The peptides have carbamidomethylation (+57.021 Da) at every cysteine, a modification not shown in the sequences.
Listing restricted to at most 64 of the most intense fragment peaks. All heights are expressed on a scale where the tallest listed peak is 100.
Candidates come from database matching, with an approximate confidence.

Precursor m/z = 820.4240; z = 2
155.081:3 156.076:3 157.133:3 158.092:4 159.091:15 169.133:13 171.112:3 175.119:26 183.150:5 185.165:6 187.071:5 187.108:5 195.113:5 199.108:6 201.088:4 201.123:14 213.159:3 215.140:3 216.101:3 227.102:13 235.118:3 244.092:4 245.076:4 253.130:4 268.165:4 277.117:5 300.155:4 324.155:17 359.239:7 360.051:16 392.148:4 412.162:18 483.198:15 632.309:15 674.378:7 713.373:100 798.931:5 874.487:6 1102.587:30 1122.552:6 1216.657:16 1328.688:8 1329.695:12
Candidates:
1) DVPPEPMTVLSDLAR: high
PTMs: none
Molecular formula: C71H118N18O24S
Monoisotopic mass: 1638.8287 Da
Mass error: +2.9 ppm
Bond coverage: 7 of 14
Protein match: DNA-directed DNA polymerase (SPO3434, Q5LMX8)
Location: 161-175
Assigned peaks: 158.092 (y1-NH3), 175.119 (y1), 185.165 (int VL-CO), 187.108 (a2), 195.113 (int PP), 199.108 (int PE-CO), 201.123 (int TV), 213.159 (int VL), 227.102 (int PE), 300.155 (int DLA), 324.155 (int PPE), 359.239 (y3), 674.378 (y6), 713.373 (y13^2+), 874.487 (y8), 1102.587 (y10), 1328.688 (y12), 1329.695 (y12 isotope)

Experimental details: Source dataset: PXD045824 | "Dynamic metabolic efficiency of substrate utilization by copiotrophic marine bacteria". The study covers Alteromonas macleodii and Ruegeria pomeroyi DSS-3. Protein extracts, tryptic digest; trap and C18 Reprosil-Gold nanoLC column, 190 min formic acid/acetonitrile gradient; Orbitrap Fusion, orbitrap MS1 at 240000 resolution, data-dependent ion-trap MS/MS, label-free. The sample: strain: DSS-3; material: cells; medium: acetate. Peptides were generated by digestion with trypsin. The instrument used was Orbitrap Fusion.